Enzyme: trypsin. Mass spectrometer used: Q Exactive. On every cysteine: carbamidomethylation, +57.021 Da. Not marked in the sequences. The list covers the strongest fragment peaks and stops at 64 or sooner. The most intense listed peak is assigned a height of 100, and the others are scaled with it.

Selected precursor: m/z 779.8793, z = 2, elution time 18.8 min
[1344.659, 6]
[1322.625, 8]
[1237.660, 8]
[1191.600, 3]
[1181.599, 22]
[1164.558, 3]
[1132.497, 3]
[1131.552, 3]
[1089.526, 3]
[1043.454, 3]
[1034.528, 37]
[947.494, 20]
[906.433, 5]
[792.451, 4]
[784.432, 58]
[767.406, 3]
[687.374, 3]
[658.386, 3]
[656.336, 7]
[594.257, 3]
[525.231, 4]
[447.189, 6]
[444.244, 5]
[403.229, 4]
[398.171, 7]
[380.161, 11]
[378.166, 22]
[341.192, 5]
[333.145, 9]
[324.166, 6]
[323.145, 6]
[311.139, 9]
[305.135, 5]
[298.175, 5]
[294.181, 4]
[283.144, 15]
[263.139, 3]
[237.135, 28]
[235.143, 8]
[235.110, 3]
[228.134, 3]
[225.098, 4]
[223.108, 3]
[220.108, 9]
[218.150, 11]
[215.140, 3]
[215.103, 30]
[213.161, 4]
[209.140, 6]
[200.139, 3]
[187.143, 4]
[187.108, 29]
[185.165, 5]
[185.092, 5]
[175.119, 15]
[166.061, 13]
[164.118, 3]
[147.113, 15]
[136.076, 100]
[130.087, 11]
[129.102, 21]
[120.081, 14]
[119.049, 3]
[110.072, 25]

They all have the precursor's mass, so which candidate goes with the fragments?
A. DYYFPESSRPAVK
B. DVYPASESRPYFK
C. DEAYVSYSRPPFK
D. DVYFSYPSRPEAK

D
Number of matched b and y ions: 1 for A, 6 for B, 2 for C and 12 for D.

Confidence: 0.99
Annotation: [(120.081, "F immonium"), (129.102, "y1-18"), (130.087, "y1-17"), (136.076, "Y immonium"), (147.113, "y1"), (185.092, "internal PS"), (187.108, "a2"), (200.139, "y2-18"), (215.103, "b2"), (218.150, "y2"), (235.110, "internal FS"), (235.143, "internal VY-28"), (263.139, "internal VY"), (283.144, "internal YF-28"), (311.139, "internal YF"), (341.192, "internal PSR"), (378.166, "b3"), (380.161, "internal YFS-18"), (398.171, "internal YFS"), (444.244, "y4"), (525.231, "b4"), (594.257, "b5-18"), (687.374, "y6"), (767.406, "y7-17"), (784.432, "y7"), (947.494, "y8"), (1034.528, "y9"), (1181.599, "y10"), (1344.659, "y11")]